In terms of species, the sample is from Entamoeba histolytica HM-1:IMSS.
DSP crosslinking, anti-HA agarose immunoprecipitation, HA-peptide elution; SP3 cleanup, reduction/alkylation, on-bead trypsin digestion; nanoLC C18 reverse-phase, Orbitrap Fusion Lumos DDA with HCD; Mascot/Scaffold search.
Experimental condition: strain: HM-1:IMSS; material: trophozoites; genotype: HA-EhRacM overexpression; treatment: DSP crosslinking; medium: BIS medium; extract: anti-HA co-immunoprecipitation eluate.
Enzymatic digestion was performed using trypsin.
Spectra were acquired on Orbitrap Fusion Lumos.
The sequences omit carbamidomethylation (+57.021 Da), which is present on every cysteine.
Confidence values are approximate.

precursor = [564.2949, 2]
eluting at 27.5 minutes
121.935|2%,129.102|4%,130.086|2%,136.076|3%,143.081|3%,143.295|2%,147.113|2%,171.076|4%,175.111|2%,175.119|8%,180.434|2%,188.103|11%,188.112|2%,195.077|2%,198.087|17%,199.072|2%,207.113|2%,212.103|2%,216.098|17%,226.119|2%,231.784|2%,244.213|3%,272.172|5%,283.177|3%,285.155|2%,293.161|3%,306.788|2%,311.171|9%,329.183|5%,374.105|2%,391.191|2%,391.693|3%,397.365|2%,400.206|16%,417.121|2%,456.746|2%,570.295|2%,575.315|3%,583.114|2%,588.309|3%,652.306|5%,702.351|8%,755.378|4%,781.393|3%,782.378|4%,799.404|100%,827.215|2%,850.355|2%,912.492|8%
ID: NTLPNSQTPR - high, 99%
Molecular formula: C46H78N16O17
Calculated monoisotopic mass: 1126.5731 Da
Precursor error: +1.9 ppm
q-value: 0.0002
From protein: Cortexillin, putative (EHI_191900, C4M741)
Measured neutral mass: 1126.575 Da
Identified fragments:
175.119: y1 +R
272.172: y2 +P
588.309: y5 +SQT
702.351: y6 +N
799.404: y7 +P
400.206: y7++
912.492: y8 +L
456.746: y8++
216.098: b2 +NT
329.183: b3 +L
755.378: b7
570.295: y5-H2O
781.393: y7-H2O
782.378: y7-NH3
391.693: y7-NH3++
198.087: b2-H2O
199.072: b2-NH3
311.171: b3-H2O
188.103: a2
212.103: internal PN